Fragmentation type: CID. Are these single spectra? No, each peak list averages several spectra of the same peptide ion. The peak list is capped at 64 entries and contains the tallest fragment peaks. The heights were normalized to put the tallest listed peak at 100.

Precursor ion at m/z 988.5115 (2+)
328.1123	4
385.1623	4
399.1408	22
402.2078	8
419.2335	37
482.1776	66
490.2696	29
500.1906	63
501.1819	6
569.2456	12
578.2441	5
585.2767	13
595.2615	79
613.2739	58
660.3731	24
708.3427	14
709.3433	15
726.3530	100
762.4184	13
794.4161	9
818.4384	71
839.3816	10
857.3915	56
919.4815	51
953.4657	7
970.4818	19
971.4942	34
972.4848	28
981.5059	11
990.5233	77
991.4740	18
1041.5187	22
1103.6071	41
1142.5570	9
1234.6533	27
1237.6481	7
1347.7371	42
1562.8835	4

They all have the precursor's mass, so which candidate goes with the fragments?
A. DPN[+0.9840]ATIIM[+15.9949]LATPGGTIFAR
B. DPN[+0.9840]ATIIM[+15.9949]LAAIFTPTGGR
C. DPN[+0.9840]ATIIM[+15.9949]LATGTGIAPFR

Choose C, DPN[+0.9840]ATIIM[+15.9949]LATGTGIAPFR.

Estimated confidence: 0.99
Labelled peaks: 419.2335 y3+ | 490.2696 y4+ | 660.3731 y6+ | 818.4384 y8+ | 919.4815 y9+ | 990.5233 y10+ | 1103.6071 y11+ | 328.1123 b3+ | 399.1408 b4+ | 500.1906 b5+ | 613.2739 b6+ | 726.3530 b7+ | 402.2078 y3-NH3+ | 482.1776 b5-H2O+ | 595.2615 b6-H2O+ | 708.3427 b7-H2O+ | 585.2767 a6+ | 385.1623 internal PN[+0.9840]AT